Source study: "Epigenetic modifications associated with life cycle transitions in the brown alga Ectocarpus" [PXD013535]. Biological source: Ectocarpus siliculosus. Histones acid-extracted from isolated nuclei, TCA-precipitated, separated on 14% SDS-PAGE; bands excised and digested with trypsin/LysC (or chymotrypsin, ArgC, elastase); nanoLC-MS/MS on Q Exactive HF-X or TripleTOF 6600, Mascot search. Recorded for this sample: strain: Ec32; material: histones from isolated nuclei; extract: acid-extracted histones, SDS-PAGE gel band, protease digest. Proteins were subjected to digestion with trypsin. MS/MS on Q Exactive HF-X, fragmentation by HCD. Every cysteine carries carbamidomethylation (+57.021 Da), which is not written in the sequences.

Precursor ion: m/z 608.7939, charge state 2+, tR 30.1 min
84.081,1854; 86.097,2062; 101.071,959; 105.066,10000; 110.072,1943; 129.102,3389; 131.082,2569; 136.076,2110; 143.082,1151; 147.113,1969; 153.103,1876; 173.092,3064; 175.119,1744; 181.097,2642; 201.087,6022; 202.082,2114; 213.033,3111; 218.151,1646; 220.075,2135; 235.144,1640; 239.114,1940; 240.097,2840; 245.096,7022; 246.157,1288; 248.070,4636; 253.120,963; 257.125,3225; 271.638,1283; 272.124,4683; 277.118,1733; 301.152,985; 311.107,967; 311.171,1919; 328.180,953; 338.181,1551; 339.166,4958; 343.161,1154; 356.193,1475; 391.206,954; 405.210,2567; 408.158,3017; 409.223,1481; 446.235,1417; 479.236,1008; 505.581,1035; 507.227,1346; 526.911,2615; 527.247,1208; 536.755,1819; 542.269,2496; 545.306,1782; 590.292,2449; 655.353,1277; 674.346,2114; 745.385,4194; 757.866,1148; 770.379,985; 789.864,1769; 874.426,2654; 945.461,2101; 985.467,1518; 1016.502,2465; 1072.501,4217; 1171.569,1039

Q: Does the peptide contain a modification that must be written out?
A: Negative.

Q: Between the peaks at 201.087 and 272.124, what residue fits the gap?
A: A difference of 71.037 is observed; it matches alanine (A), residue mass 71.037.

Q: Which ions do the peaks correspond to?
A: 175.119 = y1 +R; 246.157 = y2 +A; 446.235 = y4 +AE; 545.306 = y5 +V; 674.346 = y6 +E; 745.385 = y7 +A; 874.426 = y8 +E; 945.461 = y9 +A; 1016.502 = y10 +A; 201.087 = b2 +AE; 272.124 = b3 +A; 343.161 = b4 +A; 173.092 = a2

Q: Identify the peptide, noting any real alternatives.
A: AEAAEAEVAEAR [0.99]
Likely co-fragmented peptide: SCPM(+15.99)YVSGSADLHGSNK, 3+, precursor 609.27. Ions: 147.113 = y1; 248.070 = b2; 405.210 = y4; 542.269 = y5; 655.353 = y6; 770.379 = y7; 985.467 = y10; 1072.501 = y11; 1171.569 = y12